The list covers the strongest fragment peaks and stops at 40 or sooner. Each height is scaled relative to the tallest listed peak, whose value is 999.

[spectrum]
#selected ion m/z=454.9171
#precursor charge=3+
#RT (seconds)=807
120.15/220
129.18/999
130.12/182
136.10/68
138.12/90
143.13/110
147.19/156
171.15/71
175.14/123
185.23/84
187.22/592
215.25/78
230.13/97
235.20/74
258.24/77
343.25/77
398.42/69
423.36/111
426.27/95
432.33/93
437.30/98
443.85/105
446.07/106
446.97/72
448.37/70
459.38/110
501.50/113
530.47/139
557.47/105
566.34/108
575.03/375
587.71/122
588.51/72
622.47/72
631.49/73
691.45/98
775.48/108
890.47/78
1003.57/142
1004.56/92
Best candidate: TLFDNANKPSKK
Confidence: high
Lower-ranked matches: none
PTMs: none; Calculated monoisotopic mass: 1361.7303 Da; Mass error: -0.6 ppm; Intensity explained: 52%; Bond coverage: 5 of 11; Neutral mass: 1361.729 Da; Residues whose order the peaks leave open: F3-K8, P9-S10
Fragment matches: 120.15 F immonium; 129.18 y1-H2O; 138.12 y2²⁺; 147.19 y1; 187.22 a2; 215.25 b2; 443.85 y8²⁺ or b8-H2O²⁺; 459.38 y4; 501.50 y9²⁺ or b9²⁺; 575.03 y10²⁺; 622.47 y11-H2O²⁺; 631.49 y11²⁺

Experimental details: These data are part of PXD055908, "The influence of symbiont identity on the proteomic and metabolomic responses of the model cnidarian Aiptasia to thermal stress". In terms of species, the sample is from Exaiptasia diaphana. Sample details: material: host tissue fraction (symbionts removed). The digestion used trypsin. Data were collected with HCD fragmentation on Orbitrap Fusion Lumos. Fragments were measured at unit resolution, so match them within 0.5 m/z.